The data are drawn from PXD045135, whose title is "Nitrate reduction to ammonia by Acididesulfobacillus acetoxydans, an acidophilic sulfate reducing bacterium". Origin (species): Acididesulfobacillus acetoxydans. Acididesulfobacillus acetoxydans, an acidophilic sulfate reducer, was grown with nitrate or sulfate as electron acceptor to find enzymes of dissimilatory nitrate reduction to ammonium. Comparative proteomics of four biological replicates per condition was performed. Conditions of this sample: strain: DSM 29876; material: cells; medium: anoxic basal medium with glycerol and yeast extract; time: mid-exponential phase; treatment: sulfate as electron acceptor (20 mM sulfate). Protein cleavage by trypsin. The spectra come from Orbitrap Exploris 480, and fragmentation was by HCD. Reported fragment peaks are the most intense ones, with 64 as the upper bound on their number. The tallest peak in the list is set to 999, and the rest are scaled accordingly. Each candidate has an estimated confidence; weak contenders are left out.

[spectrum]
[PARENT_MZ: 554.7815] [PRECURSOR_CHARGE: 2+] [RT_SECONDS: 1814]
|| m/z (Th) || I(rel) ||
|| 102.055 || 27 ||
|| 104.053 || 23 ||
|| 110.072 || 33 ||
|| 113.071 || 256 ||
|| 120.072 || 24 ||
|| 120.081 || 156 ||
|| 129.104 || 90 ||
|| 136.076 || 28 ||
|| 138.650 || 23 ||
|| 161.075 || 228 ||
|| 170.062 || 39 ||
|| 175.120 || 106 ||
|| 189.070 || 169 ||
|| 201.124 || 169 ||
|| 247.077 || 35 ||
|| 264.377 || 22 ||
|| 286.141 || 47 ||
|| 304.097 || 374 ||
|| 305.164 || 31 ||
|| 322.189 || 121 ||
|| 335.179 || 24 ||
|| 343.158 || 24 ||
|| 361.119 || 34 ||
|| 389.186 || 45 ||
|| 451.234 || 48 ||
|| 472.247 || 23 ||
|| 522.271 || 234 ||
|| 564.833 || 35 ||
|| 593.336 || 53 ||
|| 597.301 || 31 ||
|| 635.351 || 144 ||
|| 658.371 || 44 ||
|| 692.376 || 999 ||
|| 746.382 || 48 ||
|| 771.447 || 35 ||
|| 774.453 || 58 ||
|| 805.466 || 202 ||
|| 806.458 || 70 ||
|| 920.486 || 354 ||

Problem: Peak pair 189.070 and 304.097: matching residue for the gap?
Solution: gap=115.027; residue=aspartate (D); residue mass=115.027

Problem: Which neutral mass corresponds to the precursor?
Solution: 1107.548 Da, where the mass equals 2 times (m/z − 1.00728).

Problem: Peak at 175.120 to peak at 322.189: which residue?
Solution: The spacing of 147.069 matches phenylalanine (F), whose residue mass is 147.068.

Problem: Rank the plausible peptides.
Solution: GMDIGLAEFR
ID confidence: 99%
Could also be: none

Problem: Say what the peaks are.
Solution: 102.055 (immonium E) | 104.053 (immonium M) | 120.081 (immonium F) | 161.075 (a2) | 175.120 (y1) | 189.070 (b2) | 247.077 (int MD) | 286.141 (int DIG) | 304.097 (b3) | 305.164 (y2-NH3) | 322.189 (y2) | 451.234 (y3) | 522.271 (y4) | 635.351 (y5) | 692.376 (y6) | 805.466 (y7) | 920.486 (y8)

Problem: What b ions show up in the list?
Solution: b2 and b3.

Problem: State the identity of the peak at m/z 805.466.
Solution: m/z: 805.466 | Ion: y7 | Description: the last 7 residues (IGLAEFR), charge 1+

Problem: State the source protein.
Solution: Conserved domain protein (DEACI_1079, A0A8S0XAX0), residues 60 to 69.